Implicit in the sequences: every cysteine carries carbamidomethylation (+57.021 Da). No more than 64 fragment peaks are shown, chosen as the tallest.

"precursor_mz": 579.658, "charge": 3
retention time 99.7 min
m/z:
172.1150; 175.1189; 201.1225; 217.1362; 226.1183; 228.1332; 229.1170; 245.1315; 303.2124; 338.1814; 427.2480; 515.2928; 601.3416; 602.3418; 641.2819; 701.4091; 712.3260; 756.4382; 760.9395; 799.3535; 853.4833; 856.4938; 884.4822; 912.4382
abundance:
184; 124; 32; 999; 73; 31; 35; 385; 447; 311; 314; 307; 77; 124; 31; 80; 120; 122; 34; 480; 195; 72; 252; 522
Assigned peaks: 175.1189 is y1 +R | 303.2124 is y2 +K | 515.2928 is y4 +PD | 756.4382 is y7 +GAL | 853.4833 is y8 +P | 427.2480 is y8++ | 760.9395 is y14++ | 884.4822 is b8 | 226.1183 is int PGA
Peptide candidates:
  TDLSRPTLPGALPDKR (prob. 90%)
Theoretical neutral mass: 1735.9581 Da | Matched intensity: 35% | Bonds covered: 6 of 15 | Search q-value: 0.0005 | Protein: Malonyl-[acyl-carrier protein] O-methyltransferase (bioC, Q88QW9) | Position in protein: 2-17 | Organism: Pseudomonas putida | Precursor neutral mass: 1735.952 Da | Residues whose order the peaks leave open: T1-D2, L3-L8, G10-L12, P13-D14

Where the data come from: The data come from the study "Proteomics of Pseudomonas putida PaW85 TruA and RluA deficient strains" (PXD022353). This one is from Pseudomonas putida KT2440. Enzymatic digestion was performed using trypsin. Acquired on LTQ Orbitrap XL.